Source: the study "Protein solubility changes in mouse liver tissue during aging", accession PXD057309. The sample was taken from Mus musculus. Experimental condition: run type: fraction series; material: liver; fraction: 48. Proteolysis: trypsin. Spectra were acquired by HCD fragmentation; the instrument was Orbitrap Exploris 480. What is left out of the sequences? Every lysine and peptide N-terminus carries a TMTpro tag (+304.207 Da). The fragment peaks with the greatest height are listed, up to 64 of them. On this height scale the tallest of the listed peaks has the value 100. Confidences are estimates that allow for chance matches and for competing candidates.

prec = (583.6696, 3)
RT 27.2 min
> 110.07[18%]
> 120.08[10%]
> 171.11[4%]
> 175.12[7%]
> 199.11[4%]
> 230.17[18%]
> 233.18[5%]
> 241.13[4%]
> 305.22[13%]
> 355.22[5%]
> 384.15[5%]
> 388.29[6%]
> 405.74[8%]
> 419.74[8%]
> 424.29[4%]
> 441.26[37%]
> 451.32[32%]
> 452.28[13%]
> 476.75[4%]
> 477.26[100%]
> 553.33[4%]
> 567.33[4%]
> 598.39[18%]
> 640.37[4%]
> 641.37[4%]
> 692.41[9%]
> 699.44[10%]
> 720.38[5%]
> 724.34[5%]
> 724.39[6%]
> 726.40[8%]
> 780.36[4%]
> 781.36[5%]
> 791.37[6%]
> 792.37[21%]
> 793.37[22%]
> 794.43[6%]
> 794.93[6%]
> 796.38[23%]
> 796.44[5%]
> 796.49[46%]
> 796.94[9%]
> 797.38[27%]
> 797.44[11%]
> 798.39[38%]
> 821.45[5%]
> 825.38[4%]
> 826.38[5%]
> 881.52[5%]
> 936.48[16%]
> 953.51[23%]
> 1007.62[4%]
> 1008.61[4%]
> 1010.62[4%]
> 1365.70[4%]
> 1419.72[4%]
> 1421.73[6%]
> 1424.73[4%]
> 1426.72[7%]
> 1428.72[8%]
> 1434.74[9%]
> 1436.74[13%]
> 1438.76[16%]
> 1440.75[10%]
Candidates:
1) FTREDPTFK, 0.99
PTMs: only the fixed ones | Chemical formula: C68[13C]14H127N15[15N]4O22 | Precursor error: +6.6 ppm | Bond coverage: 8 of 8 | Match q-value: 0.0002 | Precursor neutral mass: 1747.987 Da | Residues the ladder does not order: none
Matched peaks:
> 110.07[18%] unknown
> 120.08[10%] imm F
> 171.11[4%] unknown
> 175.12[7%] unknown
> 199.11[4%] unknown
> 230.17[18%] unknown
> 233.18[5%] unknown
> 241.13[4%] unknown
> 305.22[13%] tag ion
> 355.22[5%] b3^2
> 384.15[5%] unknown
> 388.29[6%] unknown
> 405.74[8%] unknown
> 419.74[8%] b4^2
> 424.29[4%] a1
> 441.26[37%] unknown
> 451.32[32%] y1
> 452.28[13%] b1
> 476.75[4%] unknown
> 477.26[100%] b5^2
> 553.33[4%] b2
> 567.33[4%] unknown
> 598.39[18%] y2
> 640.37[4%] unknown
> 641.37[4%] unknown
> 692.41[9%] b3-NH3
> 699.44[10%] y3
> 720.38[5%] unknown
> 724.34[5%] unknown
> 724.39[6%] unknown
> 726.40[8%] unknown
> 780.36[4%] unknown
> 781.36[5%] unknown
> 791.37[6%] unknown
> 792.37[21%] unknown
> 793.37[22%] unknown
> 794.43[6%] unknown
> 794.93[6%] unknown
> 796.38[23%] unknown
> 796.44[5%] unknown
> 796.49[46%] y4
> 796.94[9%] unknown
> 797.38[27%] unknown
> 797.44[11%] unknown
> 798.39[38%] unknown
> 821.45[5%] b4-NH3
> 825.38[4%] unknown
> 826.38[5%] unknown
> 881.52[5%] unknown
> 936.48[16%] b5-NH3
> 953.51[23%] b5
> 1007.62[4%] unknown
> 1008.61[4%] unknown
> 1010.62[4%] unknown
> 1365.70[4%] unknown
> 1419.72[4%] unknown
> 1421.73[6%] unknown
> 1424.73[4%] unknown
> 1426.72[7%] unknown
> 1428.72[8%] unknown
> 1434.74[9%] unknown
> 1436.74[13%] unknown
> 1438.76[16%] unknown
> 1440.75[10%] unknown